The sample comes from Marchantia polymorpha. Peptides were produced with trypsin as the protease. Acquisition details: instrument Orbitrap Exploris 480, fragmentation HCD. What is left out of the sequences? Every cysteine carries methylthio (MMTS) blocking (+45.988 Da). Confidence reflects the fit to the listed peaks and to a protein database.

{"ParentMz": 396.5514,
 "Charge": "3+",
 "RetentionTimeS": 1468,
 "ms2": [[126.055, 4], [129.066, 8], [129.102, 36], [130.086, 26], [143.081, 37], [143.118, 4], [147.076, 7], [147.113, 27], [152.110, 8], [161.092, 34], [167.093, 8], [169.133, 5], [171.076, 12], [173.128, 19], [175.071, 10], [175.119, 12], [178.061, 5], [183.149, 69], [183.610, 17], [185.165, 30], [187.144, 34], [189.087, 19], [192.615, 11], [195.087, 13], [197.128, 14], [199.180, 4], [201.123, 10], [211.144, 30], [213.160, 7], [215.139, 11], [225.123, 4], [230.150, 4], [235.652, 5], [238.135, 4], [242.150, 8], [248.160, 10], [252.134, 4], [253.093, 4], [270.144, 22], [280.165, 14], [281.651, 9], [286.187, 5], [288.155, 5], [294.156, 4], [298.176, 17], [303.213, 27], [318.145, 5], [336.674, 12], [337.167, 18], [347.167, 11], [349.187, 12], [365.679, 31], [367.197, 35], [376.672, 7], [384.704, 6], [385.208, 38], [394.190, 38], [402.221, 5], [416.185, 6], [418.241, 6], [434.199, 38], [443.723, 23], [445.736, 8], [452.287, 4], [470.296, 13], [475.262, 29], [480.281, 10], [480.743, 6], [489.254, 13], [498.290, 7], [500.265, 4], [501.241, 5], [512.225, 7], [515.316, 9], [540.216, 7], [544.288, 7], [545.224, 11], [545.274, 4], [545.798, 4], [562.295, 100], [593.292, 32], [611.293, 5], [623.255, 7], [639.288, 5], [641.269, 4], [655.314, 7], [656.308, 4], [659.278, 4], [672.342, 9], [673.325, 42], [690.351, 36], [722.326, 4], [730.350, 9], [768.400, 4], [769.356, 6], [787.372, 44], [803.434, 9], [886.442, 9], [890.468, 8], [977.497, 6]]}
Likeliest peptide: PLSSLQSGDRK (near certain)
Modifications: none; Chemical formula: C49H86N16O18; Calculated monoisotopic mass: 1186.6306 Da; Mass error: +1.5 ppm; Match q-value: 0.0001; Protein: UspA domain-containing protein (AXG93_2584s1430, A0A176VGL5); Residues: 2-12; Precursor neutral mass: 1186.632 Da
Fragment matches: 129.102 (y1-H2O), 130.086 (y1-NH3), 147.076 (SS-CO internal), 147.113 (y1), 152.110 (y2²⁺), 173.128 (LS-CO internal), 175.071 (SS internal), 183.149 (a2), 201.123 (LS internal), 211.144 (b2), 238.135 (y4²⁺), 242.150 (LQ internal), 270.144 (LSS-H2O internal), 280.165 (b3-H2O), 281.651 (y5²⁺), 286.187 (y2-NH3), 288.155 (LSS internal), 298.176 (b3), 303.213 (y2), 336.674 (y6-H2O²⁺), 337.167 (y6-NH3²⁺), 367.197 (b4-H2O), 385.208 (b4), 402.221 (y7²⁺), 416.185 (SGDR internal), 418.241 (y3), 445.736 (y8²⁺), 470.296 (a5), 475.262 (y4), 480.281 (b5-H2O), 480.743 (y9-NH3²⁺), 489.254 (y9²⁺), 498.290 (b5), 544.288 (y5-H2O), 545.798 (y10²⁺), 562.295 (y5), 672.342 (y6-H2O), 673.325 (y6-NH3), 690.351 (y6), 803.434 (y7), 890.468 (y8), 977.497 (y9)